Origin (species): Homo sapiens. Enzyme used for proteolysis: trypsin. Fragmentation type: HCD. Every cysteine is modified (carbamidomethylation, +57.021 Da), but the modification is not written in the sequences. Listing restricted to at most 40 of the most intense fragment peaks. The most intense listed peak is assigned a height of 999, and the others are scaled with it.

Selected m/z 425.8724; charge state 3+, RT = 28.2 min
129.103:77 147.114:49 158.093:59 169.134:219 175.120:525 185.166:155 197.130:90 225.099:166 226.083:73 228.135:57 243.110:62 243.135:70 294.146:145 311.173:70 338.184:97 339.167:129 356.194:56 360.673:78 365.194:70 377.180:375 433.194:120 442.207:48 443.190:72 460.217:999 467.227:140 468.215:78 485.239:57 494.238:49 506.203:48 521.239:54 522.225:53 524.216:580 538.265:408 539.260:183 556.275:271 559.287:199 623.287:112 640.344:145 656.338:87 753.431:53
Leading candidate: QNLEAPVM[Oxidation]SDR
Certainty: confident, 99%
Modified residues: oxidation on M8 | Calculated monoisotopic mass: 1274.5925 Da | Share of listed intensity explained: 79% | Taxon: Homo sapiens | Order not fixed by the main ion series: Q1-N2, S9-D10
Peak assignments:
y1: 175.120
y3: 377.180
y4: 524.216
y5: 623.287
y6(2+): 360.673
b2: 243.110
b3: 356.194
b4: 485.239
b5: 556.275
y1-NH3: 158.093
y4-CH4SO: 460.217
y4-H2O: 506.203
y5-CH4SO: 559.287
y6-CH4SO: 656.338
b2-H2O: 225.099
b2-NH3: 226.083
b3-H2O: 338.184
b3-NH3: 339.167
b4-H2O: 467.227
b4-NH3: 468.215
b5-H2O: 538.265
int(PV-CO): 169.134
int(PV): 197.130
int(NL): 228.135
int(LE): 243.135